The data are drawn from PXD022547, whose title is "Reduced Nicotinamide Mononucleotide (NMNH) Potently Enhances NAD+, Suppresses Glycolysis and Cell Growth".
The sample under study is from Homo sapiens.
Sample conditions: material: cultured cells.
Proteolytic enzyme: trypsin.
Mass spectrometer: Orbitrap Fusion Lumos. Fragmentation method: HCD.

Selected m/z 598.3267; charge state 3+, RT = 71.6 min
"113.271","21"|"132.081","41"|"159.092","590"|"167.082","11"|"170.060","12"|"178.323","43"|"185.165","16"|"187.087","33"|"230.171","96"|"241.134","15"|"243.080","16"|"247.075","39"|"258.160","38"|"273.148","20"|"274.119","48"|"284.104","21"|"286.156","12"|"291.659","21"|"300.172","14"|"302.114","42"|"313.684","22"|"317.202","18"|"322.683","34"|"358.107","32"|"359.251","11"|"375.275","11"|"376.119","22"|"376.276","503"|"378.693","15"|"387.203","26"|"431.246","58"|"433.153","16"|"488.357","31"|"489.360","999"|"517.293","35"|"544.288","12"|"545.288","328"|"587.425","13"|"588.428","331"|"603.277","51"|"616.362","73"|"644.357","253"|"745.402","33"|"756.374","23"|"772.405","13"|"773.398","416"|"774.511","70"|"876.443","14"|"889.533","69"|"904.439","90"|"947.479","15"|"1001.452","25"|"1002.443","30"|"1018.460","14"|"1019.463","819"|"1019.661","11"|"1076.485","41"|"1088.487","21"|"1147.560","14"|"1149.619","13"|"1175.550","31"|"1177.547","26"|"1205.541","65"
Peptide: [TMT6plex]-SNNVEMDWVLK[TMT6plex] (0.99)
Modifications: a TMT 6/10/11-plex tag on the N-terminus and a TMT 6/10/11-plex tag on K11
Elemental formula: C74[13C]8H131N17[15N]2O23S
Explained intensity: 89%
Backbone bonds with an ion: 10 of 10
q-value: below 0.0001
Order taken from the database: none
Assignments:
  376.276 y1
  489.360 y2
  588.428 y3
  774.511 y4
  889.533 y5
  1149.619 y7
  317.202 b1
  431.246 b2
  545.288 b3
  644.357 b4
  773.398 b5
  904.439 b6
  1019.463 b7
  1205.541 b8
  359.251 y1-NH3
  756.374 b5-NH3
  1001.452 b7-H2O
  1002.443 b7-NH3
  517.293 a3
  616.362 a4
  745.402 a5
  876.443 a6
  1177.547 a8
  247.075 int(MD)
  258.160 int(WV-CO)
  274.119 int(DW-CO)
  286.156 int(WV)
  302.114 int(DW)
  358.107 int(EMD-H2O)
  376.119 int(EMD)
  433.153 int(MDW)
  159.092 immonium W
  230.171 whole tag